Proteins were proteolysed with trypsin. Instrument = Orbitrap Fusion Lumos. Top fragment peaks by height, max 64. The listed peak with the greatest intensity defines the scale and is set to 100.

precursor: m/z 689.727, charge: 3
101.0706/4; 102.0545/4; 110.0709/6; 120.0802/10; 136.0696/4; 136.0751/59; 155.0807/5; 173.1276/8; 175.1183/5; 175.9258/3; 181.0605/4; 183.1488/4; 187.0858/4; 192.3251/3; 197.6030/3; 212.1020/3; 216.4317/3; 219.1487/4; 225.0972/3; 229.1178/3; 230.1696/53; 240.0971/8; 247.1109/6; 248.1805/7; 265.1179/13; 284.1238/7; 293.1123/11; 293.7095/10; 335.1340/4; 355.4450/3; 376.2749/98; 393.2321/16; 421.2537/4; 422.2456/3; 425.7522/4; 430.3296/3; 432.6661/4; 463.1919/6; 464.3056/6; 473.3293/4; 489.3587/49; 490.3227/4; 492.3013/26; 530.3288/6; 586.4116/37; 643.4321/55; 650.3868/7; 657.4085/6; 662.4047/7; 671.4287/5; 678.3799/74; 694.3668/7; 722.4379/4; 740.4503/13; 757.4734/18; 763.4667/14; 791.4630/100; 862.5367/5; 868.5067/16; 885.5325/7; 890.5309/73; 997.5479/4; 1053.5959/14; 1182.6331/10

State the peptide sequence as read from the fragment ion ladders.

For the precursor at m/z 689.727 in charge state 3+, the neutral mass is 2066.159 Da.

Starting from water plus a proton (19.018), the y series reads from the C-terminus:
y1 376.2749: +357.2571 = K(+229.16)
y2 489.3587: +113.0838 = L/I
y3 586.4116: +97.0529 = P
y4 643.4321: +57.0205 = G
y5 757.4734: +114.0413 = N
y6 885.5325: +128.0591 = Q
From the last y ion to the whole peptide (MH+): 1181.63 = an unread stretch

The b ions, taken from the N-terminus, build up from a proton (1.007):
b1 393.2321: +392.2248 = Y with the terminal +229.16
b2 492.3013: +99.0692 = V
b3 678.3799: +186.0786 = W
b4 791.4630: +113.0831 = L/I
b5 890.5309: +99.0679 = V
b6 1053.5959: +163.0650 = Y
b7 1182.6331: +129.0372 = E

So the match is (+229.16)-YVWLVYEQNGPLK(+229.16), and its mass works out to 2066.161 Da. The steps do not tell L from I, so the letters chosen there are not shown by the ladders.

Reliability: 99%
Fragment assignments: 101.07 -> Q immonium, 102.05 -> E immonium, 136.08 -> Y immonium, 155.08 -> int. GP, 230.17 -> cleaved tag, 265.12 -> int. YE-CO, 293.11 -> int. YE, 293.71 -> y3++, 376.27 -> y1, 393.23 -> b1, 464.31 -> a2, 489.36 -> y2, 492.30 -> b2, 586.41 -> y3, 643.43 -> y4, 650.39 -> a3, 678.38 -> b3, 740.45 -> y5-NH3, 757.47 -> y5, 763.47 -> a4, 791.46 -> b4, 862.54 -> a5, 868.51 -> y6-NH3, 885.53 -> y6, 890.53 -> b5, 997.55 -> y7-NH3, 1053.60 -> b6, 1182.63 -> b7